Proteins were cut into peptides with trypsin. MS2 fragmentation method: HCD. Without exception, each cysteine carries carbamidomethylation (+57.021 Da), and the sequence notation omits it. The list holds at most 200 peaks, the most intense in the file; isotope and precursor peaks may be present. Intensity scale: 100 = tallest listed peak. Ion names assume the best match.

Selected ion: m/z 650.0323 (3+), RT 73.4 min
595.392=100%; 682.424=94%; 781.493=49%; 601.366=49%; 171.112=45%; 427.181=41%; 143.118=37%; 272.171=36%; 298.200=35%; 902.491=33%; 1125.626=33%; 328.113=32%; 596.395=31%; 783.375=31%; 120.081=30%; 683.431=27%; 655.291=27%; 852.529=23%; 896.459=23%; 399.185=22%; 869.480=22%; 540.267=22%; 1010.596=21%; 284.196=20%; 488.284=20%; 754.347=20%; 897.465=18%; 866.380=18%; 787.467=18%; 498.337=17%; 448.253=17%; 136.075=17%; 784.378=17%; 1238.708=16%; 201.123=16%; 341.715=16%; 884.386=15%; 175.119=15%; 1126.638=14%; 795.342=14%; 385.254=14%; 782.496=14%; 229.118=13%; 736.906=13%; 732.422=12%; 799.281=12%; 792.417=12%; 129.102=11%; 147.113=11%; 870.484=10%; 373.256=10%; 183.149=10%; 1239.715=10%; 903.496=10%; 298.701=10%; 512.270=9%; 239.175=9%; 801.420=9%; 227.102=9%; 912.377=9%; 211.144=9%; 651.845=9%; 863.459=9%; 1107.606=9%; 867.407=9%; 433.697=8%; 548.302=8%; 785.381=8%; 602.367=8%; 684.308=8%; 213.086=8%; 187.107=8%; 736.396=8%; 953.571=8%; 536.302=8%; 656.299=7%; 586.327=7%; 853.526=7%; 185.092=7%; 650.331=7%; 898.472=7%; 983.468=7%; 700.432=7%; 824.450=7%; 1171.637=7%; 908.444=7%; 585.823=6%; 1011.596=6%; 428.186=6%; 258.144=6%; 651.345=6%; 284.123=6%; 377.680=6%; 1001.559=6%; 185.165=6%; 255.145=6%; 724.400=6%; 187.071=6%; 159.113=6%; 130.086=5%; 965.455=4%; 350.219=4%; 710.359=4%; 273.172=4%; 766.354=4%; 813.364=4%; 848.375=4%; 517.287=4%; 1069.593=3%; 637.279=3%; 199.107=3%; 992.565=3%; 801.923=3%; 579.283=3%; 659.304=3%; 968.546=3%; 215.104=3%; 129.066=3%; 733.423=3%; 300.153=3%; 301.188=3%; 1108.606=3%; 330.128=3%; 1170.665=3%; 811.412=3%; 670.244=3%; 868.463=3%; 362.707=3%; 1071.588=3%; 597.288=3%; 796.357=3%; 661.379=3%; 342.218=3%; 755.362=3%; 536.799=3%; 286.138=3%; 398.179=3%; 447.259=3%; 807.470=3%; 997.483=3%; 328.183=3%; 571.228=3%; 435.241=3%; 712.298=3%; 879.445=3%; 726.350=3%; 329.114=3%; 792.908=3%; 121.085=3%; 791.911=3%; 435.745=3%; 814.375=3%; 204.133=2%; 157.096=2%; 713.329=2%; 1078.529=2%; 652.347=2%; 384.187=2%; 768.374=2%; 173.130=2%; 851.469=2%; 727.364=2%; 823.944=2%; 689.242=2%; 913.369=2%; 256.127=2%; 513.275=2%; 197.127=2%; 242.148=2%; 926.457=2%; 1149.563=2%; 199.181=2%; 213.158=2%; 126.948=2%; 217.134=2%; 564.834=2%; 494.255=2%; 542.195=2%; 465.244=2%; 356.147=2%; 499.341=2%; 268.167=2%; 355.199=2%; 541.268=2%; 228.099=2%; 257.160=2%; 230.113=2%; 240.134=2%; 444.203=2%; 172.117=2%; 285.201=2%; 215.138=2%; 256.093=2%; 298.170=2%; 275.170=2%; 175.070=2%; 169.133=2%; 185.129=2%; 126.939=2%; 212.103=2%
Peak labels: 143.12: a2+; 171.11: b2+; 172.12: b2+ iso1; 175.12: y1+; 212.10: int. GTA-H2O; 230.11: int. GTA; 240.13: int. AVS-H2O; 255.15: y2-NH3+; 258.14: int. AVS; 272.17: y2+; 273.17: y2+ iso1; 284.20: b3+; 285.20: b3+ iso1; 286.14: int. IDG; 298.20: y5++; 298.70: y5++ iso1; 328.11: int. PDD; 329.11: int. PDD iso1; 330.13: int. DDV; 341.72: y6++; 342.22: y6++ iso1; 355.20: int. AVSP; 385.25: y3+; 427.18: int. PDDV; 428.19: int. PDDV iso1; 498.34: y4+; 499.34: y4+ iso1; 540.27: int. PDDVI; 541.27: int. PDDVI iso1; 595.39: y5+; 596.40: y5+ iso1; 655.29: int. PDDVID; 656.30: int. PDDVID iso1; 682.42: y6+; 683.43: y6+ iso1; 781.49: y7+; 782.50: y7+ iso1; 823.94: y16-H2O++; 852.53: y8+; 853.53: y8+ iso1; 953.57: y9+; 1010.60: y10+; 1011.60: y10+ iso1; 1078.53: b11-H2O+; 1107.61: y11-H2O+; 1108.61: y11-H2O+ iso1; 1125.63: y11+; 1126.64: y11+ iso1; 1238.71: y12+; 1239.72: y12+ iso1
Interpretation: GIIPDDVIDGTAVSPLIPR
Confidence: 0.99
Next best: n/a
Precursor error: +3.8 ppm; Backbone bonds with an ion: 14 of 18; Stretches of unproven order: G1-I2, P4-V7